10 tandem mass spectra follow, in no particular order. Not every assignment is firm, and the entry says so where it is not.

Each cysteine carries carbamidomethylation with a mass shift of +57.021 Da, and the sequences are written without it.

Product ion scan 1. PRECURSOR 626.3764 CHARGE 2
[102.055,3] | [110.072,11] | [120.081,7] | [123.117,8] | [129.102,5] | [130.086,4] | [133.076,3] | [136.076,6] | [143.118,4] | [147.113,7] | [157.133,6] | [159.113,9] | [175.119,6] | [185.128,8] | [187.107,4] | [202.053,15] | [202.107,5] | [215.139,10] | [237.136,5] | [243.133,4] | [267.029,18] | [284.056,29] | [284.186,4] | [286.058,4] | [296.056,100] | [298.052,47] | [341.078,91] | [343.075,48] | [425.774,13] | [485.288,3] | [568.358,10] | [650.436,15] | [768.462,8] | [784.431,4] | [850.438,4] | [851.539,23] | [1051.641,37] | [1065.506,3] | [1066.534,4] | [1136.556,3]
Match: unassigned

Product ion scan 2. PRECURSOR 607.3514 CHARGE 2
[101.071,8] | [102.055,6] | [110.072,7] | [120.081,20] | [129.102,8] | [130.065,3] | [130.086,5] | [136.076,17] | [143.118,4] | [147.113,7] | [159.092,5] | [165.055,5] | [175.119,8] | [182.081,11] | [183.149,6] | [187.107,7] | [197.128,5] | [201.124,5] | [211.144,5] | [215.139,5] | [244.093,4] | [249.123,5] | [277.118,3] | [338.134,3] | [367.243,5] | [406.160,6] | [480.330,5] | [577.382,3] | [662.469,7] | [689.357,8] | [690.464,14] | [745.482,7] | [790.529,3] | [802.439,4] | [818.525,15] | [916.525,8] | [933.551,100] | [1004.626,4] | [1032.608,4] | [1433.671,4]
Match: EPEITILTGLK
Posterior probability: 0.60
Lower-ranked matches: another sequence or form 0.40
Annotated peaks:
  147.113 y1
  745.482 y7
  129.102 y1-H2O
  130.086 y1-NH3
  338.134 b3-H2O
  102.055 a1

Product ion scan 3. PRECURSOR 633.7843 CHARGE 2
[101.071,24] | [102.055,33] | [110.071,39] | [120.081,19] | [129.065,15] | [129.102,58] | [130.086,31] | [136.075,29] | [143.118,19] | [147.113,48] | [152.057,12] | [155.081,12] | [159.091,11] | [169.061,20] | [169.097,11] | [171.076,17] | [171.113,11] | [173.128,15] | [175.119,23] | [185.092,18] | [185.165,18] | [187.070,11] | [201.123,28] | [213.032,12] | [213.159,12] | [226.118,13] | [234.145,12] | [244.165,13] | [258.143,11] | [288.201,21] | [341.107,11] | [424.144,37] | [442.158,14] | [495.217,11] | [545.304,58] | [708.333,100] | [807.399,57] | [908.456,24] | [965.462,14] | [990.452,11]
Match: unknown

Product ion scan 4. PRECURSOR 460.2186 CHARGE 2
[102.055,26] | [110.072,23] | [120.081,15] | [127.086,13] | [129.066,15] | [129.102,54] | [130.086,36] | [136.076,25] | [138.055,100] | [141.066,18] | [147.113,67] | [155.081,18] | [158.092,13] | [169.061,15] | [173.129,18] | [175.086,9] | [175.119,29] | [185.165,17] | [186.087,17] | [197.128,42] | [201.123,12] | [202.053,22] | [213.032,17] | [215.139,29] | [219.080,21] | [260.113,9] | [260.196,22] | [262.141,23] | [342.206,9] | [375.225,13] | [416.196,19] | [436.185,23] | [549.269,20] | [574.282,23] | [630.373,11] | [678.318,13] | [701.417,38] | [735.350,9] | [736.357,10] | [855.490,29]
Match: unidentified

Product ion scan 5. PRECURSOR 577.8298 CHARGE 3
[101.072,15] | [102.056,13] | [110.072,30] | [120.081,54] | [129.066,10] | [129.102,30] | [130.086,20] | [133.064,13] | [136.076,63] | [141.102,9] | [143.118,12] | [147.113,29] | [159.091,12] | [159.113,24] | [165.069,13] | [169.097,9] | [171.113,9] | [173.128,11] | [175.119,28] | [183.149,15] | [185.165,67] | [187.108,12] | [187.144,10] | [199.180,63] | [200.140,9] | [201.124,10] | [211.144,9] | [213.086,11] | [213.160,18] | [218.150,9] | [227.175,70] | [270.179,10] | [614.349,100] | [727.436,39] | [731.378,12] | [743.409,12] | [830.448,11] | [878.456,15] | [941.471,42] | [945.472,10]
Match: no peptide assigned

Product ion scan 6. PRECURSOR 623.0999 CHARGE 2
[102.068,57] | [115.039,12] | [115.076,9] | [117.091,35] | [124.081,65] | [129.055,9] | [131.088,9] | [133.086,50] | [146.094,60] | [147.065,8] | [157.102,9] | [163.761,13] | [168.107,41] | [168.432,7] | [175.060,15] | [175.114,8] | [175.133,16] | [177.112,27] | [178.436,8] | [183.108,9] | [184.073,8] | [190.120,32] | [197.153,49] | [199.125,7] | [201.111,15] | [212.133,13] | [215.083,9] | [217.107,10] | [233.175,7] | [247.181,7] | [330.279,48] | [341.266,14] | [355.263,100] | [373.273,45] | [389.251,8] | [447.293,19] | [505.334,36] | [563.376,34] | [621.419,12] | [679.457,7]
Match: unknown

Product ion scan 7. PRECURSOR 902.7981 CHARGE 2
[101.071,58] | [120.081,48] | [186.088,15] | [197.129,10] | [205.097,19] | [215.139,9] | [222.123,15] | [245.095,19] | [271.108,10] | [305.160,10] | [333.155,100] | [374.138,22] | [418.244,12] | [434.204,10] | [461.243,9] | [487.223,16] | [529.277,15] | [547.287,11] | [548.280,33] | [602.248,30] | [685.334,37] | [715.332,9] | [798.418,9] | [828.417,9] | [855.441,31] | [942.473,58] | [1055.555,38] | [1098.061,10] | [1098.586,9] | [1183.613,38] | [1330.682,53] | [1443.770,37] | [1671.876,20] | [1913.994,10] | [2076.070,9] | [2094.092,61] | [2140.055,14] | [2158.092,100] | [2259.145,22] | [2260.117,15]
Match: unassigned

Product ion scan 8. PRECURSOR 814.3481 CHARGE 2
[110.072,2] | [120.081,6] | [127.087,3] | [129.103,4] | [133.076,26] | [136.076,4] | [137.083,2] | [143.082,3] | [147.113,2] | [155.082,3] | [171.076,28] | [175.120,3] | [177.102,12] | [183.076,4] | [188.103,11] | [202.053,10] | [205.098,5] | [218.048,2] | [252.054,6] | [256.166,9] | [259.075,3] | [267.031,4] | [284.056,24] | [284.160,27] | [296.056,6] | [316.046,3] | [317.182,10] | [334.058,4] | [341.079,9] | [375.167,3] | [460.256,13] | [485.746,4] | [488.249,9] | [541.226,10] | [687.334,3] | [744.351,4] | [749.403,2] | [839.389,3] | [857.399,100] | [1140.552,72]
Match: unidentified

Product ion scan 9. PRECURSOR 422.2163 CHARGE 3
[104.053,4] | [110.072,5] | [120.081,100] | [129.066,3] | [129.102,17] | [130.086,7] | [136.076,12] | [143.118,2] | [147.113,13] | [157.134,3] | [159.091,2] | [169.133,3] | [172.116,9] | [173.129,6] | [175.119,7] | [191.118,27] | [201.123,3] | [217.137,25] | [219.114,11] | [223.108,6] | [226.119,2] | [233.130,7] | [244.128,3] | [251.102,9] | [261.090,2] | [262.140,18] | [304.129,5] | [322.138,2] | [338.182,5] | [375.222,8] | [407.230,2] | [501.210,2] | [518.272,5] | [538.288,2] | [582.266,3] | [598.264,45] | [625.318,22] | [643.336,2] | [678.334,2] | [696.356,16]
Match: unknown

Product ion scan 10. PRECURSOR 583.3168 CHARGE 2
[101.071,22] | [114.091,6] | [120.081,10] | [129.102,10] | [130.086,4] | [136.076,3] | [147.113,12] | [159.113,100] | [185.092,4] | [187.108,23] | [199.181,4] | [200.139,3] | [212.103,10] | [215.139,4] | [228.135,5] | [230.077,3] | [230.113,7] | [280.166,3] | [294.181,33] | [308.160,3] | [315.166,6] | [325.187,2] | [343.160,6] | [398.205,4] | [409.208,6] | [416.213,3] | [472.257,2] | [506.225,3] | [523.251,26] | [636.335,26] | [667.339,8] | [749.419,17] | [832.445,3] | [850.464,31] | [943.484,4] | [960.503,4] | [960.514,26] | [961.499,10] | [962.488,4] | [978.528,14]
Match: SVQTLINDFK via the M+1 peak
Posterior probability: 0.90
Annotated peaks:
  147.113 y1
  294.181 y2
  409.208 y3
  523.251 y4
  636.335 y5
  749.419 y6
  850.464 y7
  978.528 y8
  187.108 b2
  315.166 b3
  416.213 b4
  129.102 y1-H2O
  130.086 y1-NH3
  506.225 y4-NH3
  960.514 y8-H2O
  961.499 y8-NH3
  398.205 b4-H2O
  159.113 a2
  200.139 VQ-CO internal
  212.103 QT-H2O internal
  215.139 TL internal
  228.135 VQ internal
  230.077 ND internal
  230.113 QT internal
  343.160 IND internal
  101.071 immonium Q
  120.081 immonium F

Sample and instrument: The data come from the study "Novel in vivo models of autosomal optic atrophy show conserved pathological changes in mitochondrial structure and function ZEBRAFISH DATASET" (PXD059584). Species: Danio rerio. Proteins were proteolysed with trypsin. MS/MS acquired on Q Exactive. Processing: isotope clusters collapsed and converted to charge 1; other peaks left as measured.